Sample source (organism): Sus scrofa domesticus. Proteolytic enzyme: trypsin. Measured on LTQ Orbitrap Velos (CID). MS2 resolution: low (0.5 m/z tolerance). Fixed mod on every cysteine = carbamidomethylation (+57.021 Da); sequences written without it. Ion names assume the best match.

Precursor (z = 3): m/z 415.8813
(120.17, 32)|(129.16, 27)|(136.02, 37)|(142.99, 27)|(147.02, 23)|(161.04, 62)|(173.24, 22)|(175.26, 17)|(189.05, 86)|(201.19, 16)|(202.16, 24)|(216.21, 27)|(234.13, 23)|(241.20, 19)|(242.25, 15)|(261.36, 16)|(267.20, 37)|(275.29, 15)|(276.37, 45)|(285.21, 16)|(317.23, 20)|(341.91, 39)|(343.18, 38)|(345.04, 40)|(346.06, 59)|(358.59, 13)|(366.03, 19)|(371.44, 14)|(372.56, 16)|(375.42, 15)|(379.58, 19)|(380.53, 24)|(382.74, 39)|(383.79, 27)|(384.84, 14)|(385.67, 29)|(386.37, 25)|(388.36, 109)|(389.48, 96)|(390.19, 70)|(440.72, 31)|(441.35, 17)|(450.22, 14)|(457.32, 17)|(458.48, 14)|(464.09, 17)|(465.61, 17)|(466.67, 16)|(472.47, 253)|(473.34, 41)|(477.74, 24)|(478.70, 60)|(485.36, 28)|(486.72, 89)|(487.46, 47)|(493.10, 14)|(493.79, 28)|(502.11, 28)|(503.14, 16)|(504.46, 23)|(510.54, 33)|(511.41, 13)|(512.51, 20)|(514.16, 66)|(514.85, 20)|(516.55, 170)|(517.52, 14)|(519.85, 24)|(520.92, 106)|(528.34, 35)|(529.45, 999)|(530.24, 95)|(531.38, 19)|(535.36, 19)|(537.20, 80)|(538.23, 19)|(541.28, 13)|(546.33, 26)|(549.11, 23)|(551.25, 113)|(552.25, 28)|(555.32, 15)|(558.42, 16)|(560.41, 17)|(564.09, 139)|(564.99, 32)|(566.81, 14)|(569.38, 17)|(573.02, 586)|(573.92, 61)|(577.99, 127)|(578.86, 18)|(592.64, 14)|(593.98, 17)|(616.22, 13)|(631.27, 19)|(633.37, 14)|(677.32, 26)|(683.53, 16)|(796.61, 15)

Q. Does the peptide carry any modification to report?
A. No, none.

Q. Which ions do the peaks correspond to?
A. 147.02 -> y1 +K, 388.36 -> y3 +LK, 551.25 -> y4 +Y, 472.47 -> y7²⁺ +FNM, 529.45 -> y8²⁺ +N, 573.02 -> y9²⁺ +S, 189.05 -> b2 +TS, 564.09 -> b5 +NFN, 520.92 -> y8-NH3²⁺, 161.04 -> a2, 120.17 -> immonium F, 136.02 -> immonium Y, 552.25 -> y4 isotope, 564.99 -> b5 isotope

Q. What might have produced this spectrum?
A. TSNFNMYLKK 0.99

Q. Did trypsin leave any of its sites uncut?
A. Yes, 1; the enzyme did not cut after K9.

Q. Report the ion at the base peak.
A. m/z 529.45 = y8²⁺; the last 8 residues (NFNMYLKK), charge 2+.

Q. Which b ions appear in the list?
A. b2 and b5.